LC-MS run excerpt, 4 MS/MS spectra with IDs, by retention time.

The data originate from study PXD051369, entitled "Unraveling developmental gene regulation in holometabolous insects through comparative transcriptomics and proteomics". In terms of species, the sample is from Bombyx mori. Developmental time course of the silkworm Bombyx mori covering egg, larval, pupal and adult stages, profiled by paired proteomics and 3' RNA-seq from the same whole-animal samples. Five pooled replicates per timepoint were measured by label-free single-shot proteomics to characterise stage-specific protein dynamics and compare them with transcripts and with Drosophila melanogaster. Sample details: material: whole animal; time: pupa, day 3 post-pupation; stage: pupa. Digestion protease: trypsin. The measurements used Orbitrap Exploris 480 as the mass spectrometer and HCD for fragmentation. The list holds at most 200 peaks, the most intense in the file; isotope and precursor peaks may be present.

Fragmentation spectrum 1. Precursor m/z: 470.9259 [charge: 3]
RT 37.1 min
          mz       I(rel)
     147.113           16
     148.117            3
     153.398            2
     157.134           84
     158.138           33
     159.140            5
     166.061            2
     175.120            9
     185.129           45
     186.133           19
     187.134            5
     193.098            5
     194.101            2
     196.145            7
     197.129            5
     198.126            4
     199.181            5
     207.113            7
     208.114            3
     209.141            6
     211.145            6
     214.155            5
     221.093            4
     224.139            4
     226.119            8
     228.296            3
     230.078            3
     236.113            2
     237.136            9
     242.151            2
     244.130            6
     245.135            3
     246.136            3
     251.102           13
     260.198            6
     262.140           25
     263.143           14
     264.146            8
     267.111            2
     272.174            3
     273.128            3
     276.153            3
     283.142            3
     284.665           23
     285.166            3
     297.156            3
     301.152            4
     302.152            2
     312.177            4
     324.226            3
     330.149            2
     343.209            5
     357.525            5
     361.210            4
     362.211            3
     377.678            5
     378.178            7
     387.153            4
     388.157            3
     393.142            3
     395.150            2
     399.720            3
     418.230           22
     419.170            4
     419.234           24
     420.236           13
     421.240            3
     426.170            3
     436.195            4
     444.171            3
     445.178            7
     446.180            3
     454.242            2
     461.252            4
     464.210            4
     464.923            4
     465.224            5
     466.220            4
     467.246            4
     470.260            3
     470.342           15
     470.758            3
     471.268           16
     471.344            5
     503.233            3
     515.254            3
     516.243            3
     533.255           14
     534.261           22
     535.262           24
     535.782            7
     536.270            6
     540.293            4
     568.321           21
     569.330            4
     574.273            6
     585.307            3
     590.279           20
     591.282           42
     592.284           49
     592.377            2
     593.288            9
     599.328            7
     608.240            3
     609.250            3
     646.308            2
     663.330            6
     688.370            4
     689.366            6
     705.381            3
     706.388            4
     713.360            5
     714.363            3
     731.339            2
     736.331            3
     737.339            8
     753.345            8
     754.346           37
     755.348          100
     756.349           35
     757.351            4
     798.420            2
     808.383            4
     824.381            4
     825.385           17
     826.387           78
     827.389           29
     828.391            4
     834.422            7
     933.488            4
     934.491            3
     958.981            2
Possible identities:
* QLVHVEHPQAPR	fairly high, 90%
Share of listed intensity explained: 11%
Precursor neutral mass: 1409.756 Da
Fragment annotation: 175.12: y1 | 272.17: y2 | 343.21: y3 | 568.32: y5 | 284.67: y5++ | 705.38: y6 | 834.42: y7 | 933.49: y8 | 467.25: y8++ | 535.78: y9++ | 357.53: y9+++ | 585.31: y10++ | 242.15: b2 | 706.39: b6 | 454.24: y4-NH3 | 276.15: y5-NH3++ | 224.14: b2-H2O | 461.25: b4-NH3 | 688.37: b6-H2O | 689.37: b6-NH3 | 214.16: a2 | 464.92: parent-H2O+++ | 285.17: y5++ M+1 | 569.33: y5 M+1 | 934.49: y8 M+1

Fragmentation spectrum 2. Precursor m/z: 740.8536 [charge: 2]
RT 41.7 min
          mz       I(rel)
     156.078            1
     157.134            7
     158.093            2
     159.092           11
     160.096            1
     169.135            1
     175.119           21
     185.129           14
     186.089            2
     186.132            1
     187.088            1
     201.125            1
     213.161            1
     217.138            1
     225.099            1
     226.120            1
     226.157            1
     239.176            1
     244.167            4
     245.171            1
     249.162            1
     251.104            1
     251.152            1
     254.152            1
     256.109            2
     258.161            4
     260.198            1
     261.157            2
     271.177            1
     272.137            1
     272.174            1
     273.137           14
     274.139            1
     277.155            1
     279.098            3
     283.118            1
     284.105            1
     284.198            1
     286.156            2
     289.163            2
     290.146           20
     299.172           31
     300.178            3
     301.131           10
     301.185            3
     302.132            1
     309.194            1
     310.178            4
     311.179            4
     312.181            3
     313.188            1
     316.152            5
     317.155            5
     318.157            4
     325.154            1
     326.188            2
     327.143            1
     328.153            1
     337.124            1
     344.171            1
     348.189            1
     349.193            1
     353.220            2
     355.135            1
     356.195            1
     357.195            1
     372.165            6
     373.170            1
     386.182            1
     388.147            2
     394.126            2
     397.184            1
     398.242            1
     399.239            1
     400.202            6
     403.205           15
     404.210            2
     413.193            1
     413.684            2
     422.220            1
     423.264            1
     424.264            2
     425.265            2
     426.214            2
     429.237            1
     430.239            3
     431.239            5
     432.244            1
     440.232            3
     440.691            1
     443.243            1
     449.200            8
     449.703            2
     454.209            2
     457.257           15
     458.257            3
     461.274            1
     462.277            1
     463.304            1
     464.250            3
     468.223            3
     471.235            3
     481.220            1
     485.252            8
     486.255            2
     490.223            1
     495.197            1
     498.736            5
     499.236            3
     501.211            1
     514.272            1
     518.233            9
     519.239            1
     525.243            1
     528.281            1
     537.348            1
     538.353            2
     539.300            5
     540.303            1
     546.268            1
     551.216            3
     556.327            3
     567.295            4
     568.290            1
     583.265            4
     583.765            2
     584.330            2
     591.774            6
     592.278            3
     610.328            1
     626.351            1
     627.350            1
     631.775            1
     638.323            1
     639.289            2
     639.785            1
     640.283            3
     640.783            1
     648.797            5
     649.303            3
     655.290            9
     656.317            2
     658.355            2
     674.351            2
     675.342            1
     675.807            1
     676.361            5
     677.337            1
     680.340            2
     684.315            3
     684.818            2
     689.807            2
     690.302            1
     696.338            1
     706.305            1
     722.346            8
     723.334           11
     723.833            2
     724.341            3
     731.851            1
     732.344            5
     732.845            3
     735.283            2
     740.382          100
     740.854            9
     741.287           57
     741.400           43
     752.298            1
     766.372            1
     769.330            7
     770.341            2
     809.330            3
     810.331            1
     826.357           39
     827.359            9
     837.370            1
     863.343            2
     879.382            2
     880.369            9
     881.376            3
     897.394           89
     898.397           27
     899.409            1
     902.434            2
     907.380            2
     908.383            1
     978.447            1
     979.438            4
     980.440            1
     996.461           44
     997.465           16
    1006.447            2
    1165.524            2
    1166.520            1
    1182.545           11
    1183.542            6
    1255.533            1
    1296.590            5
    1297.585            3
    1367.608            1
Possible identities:
* LANWVAGNHDNNR	high, 99%
Share of listed intensity explained: 57%
Precursor neutral mass: 1479.693 Da
Fragment annotation: 175.12: y1 | 289.16: y2 | 403.21: y3 | 518.23: y4 | 655.29: y5 | 769.33: y6 | 826.36: y7 | 413.68: y7++ | 897.39: y8 | 449.20: y8++ | 996.46: y9 | 498.74: y9++ | 1182.55: y10 | 591.77: y10++ | 1296.59: y11 | 648.80: y11++ | 684.32: y12++ | 185.13: b2 | 299.17: b3 | 485.25: b4 | 158.09: y1-NH3 | 272.14: y2-NH3 | 386.18: y3-NH3 | 501.21: y4-NH3 | 809.33: y7-NH3 | 879.38: y8-H2O | 880.37: y8-NH3 | 440.69: y8-NH3++ | 978.45: y9-H2O | 979.44: y9-NH3 | 490.22: y9-NH3++ | 1165.52: y10-NH3 | 583.27: y10-NH3++ | 640.28: y11-NH3++ | 675.81: y12-NH3++ | 468.22: b4-NH3 | 567.30: b5-NH3 | 157.13: a2 | 271.18: a3 | 457.26: a4 | 731.85: parent-H2O++ | 732.34: parent-NH3++ | 740.85: parent++ | 186.09: internal-AN | 258.16: internal-WV-CO | 273.14: internal-NW-CO | 286.16: internal-WV | 301.13: internal-NW | 357.20: internal-WVA | 372.17: internal-ANW | 400.20: internal-NWV | 471.24: internal-ANWV | 159.09: imm(W) | 160.10: imm(W) M+1 | 186.13: b2 M+1 | 274.14: internal-NW-CO M+1 | 300.18: b3 M+1 | 302.13: internal-NW M+1 | 373.17: internal-ANW M+1 | 404.21: y3 M+1 | 449.70: y8++ M+1 | 458.26: a4 M+1 | 486.26: b4 M+1 | 499.24: y9++ M+1 | 519.24: y4 M+1 | 583.77: y10-NH3++ M+1 | 592.28: y10++ M+1 | 640.78: y11-NH3++ M+1 | 649.30: y11++ M+1 | 684.82: y12++ M+1 | 732.85: parent-NH3++ M+1 | 810.33: y7-NH3 M+1 | 827.36: y7 M+1 | 881.38: y8-NH3 M+1 | 898.40: y8 M+1 | 980.44: y9-NH3 M+1 | 997.47: y9 M+1 | 1166.52: y10-NH3 M+1 | 1183.54: y10 M+1 | 1297.59: y11 M+1

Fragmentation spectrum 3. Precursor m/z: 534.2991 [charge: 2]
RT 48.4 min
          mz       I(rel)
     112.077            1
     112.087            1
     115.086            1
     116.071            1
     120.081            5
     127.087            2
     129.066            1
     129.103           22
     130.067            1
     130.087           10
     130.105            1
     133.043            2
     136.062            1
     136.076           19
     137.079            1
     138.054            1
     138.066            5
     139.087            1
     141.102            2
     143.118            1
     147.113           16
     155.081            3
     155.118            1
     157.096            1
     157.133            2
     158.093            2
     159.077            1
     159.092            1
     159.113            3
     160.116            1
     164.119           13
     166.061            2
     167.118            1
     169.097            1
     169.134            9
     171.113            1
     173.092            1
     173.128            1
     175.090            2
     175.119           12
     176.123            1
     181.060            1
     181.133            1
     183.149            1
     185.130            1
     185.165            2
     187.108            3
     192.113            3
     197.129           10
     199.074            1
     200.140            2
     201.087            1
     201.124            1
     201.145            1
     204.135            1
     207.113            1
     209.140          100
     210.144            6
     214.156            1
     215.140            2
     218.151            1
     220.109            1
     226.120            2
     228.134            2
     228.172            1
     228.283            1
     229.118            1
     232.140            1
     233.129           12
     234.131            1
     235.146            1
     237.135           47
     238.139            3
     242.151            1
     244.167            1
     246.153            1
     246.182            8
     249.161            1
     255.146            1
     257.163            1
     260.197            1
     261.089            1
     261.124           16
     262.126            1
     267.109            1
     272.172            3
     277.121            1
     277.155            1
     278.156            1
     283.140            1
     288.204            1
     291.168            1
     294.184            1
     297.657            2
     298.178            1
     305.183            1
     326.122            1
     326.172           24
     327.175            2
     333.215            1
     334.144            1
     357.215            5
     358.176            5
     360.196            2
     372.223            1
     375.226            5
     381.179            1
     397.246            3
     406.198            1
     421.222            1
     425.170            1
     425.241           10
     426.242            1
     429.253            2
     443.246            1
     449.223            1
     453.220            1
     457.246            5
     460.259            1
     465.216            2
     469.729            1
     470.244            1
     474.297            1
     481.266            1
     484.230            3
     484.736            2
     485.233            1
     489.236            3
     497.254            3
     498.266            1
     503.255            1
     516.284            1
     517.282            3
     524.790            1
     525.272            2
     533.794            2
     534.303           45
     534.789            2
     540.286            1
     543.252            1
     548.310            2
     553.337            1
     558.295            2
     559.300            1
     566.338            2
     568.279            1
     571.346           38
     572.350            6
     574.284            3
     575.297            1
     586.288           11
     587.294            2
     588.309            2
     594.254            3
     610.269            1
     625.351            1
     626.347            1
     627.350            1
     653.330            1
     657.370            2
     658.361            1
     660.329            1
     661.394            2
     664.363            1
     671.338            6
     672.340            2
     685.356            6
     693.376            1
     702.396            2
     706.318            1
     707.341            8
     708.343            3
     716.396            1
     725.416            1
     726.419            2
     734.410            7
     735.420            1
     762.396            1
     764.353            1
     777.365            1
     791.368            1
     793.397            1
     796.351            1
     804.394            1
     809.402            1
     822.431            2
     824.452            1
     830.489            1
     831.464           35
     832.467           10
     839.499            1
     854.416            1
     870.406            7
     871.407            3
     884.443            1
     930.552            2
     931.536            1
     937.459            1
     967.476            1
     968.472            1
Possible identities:
* HVPYPVEVK	high, 99%
Share of listed intensity explained: 65%
Precursor neutral mass: 1066.584 Da
Fragment annotation: 147.11: y1 | 246.18: y2 | 375.23: y3 | 474.30: y4 | 571.35: y5 | 734.41: y6 | 831.46: y7 | 237.14: b2 | 497.25: b4 | 297.66: b5++ | 693.38: b6 | 129.10: y1-H2O | 130.09: y1-NH3 | 228.17: y2-H2O | 357.22: y3-H2O | 553.34: y5-H2O | 716.40: y6-H2O | 209.14: a2 | 534.30: parent++ | 201.12: internal-VE-CO | 229.12: internal-VE | 233.13: internal-PY-CO | 261.12: internal-PY | 326.17: internal-PVE | 358.18: internal-PYP | 425.24: internal-PVEV | 457.25: internal-VPYP | 489.24: internal-YPVE | 586.29: internal-PYPVE | 685.36: internal-PYPVEV | 136.08: imm(Y) | 130.11: y1-H2O M+1 | 137.08: imm(Y) M+1 | 210.14: a2 M+1 | 234.13: internal-PY-CO M+1 | 238.14: b2 M+1 | 262.13: internal-PY M+1 | 327.18: internal-PVE M+1 | 426.24: internal-PVEV M+1 | 572.35: y5 M+1 | 587.29: internal-PYPVE M+1 | 735.42: y6 M+1 | 832.47: y7 M+1
Likely also present: VPYIEC(+57.02)SAK/2 at m/z 533.77, with 197.13: b2 | 218.15: y2 | 305.18: y3 | 360.20: b3 | 465.22: y4 | 594.25: y5 | 707.34: y6 | 870.41: y7

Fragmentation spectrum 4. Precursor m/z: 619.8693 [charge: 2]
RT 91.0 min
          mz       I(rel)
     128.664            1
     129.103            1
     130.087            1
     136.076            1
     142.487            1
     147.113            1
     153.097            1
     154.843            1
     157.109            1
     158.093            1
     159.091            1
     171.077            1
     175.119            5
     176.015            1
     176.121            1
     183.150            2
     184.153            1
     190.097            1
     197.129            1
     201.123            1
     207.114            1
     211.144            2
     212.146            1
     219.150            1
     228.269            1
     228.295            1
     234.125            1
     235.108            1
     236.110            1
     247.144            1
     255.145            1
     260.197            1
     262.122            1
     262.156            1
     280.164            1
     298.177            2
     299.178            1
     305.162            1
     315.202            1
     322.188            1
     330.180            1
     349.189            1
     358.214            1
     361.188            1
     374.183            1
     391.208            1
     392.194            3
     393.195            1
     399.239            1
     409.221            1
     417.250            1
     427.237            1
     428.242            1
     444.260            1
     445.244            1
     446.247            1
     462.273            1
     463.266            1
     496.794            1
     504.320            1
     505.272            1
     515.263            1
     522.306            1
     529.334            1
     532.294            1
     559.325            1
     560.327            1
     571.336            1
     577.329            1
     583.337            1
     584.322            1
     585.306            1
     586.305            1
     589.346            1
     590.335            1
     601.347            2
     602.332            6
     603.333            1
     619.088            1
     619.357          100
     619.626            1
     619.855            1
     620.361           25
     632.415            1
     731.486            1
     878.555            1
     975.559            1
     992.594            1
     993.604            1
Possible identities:
* FVNFVKPFLK	fairly high, 90%
Share of listed intensity explained: 2%
Precursor neutral mass: 1237.724 Da
Fragment annotation: 147.11: y1 | 260.20: y2 | 504.32: y4 | 632.42: y5 | 731.49: y6 | 878.56: y7 | 992.59: y8 | 247.14: b2 | 361.19: b3 | 129.10: y1-H2O | 130.09: y1-NH3 | 975.56: y8-NH3 | 219.15: a2 | 993.60: y8 M+1